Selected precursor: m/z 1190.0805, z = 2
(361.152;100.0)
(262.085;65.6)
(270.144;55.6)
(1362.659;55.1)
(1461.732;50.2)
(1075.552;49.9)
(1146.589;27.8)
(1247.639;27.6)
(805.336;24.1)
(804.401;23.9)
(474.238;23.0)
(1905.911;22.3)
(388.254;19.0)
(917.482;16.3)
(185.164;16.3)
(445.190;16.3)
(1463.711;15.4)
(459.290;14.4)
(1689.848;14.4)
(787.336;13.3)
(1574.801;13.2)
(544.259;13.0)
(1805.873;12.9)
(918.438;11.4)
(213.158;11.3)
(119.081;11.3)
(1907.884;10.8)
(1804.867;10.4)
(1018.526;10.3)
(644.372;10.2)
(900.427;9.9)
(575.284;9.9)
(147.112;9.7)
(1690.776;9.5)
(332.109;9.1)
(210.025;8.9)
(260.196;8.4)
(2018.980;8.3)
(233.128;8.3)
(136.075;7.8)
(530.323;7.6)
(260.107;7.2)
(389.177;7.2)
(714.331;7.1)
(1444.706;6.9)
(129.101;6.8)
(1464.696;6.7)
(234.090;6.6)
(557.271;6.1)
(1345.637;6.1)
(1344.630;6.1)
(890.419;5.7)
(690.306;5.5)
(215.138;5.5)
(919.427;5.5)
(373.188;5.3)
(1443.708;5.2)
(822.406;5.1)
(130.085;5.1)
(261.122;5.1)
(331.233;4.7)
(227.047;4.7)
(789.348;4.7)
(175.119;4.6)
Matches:
- TC(+57.02)VITDDIVDTAGTLC(+57.02)NAAGALK (confidence 0.99)
Modifications: carbamidomethylation on C2 and carbamidomethylation on C16 | Elemental formula: C98H167N27O37S2 | Mass error: +0.3 ppm | Explained intensity: 76% | Residues whose order the peaks leave open: T1-C2
Peaks accounted for:
b(3)	361.152
b(2)	262.085
y(14)	1362.659
y(15)	1461.732
y(11)	1075.552
y(12)	1146.589
y(13)	1247.639
b(7)	805.336
y(8)	804.401
b(4)	474.238
y(19)	1905.911
y(4)	388.254
y(9)	917.482
int. VI-CO	185.164
int. ITDD	445.190
y(5)	459.290
y(17)	1689.848
y(16)	1574.801
y(18) iso1	1805.873
int. VI	213.158
y(18)	1804.867
y(10)	1018.526
y(7)	644.372
b(5)	575.284
y(1)	147.112
int. TDD	332.109
y(2)	260.196
y(20)	2018.980
y(6)	530.323
int. C(+57.02)V	260.107
y(15)-NH3	1444.706
y(1)-H2O	129.101
a(2)	234.090
b(5)-H2O	557.271
y(14)-NH3	1345.637
b(6)	690.306
int. IT	215.138
int. C(+57.02)VI	373.188
y(15)-H2O	1443.708
y(1)-NH3	130.085
y(3)	331.233

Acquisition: Sample details: organism: human gut metagenome; material: feces (ex vivo cultured gut microbiota). The digestion used trypsin. For these measurements the instrument was Orbitrap Exploris 480 and fragmentation was done by HCD.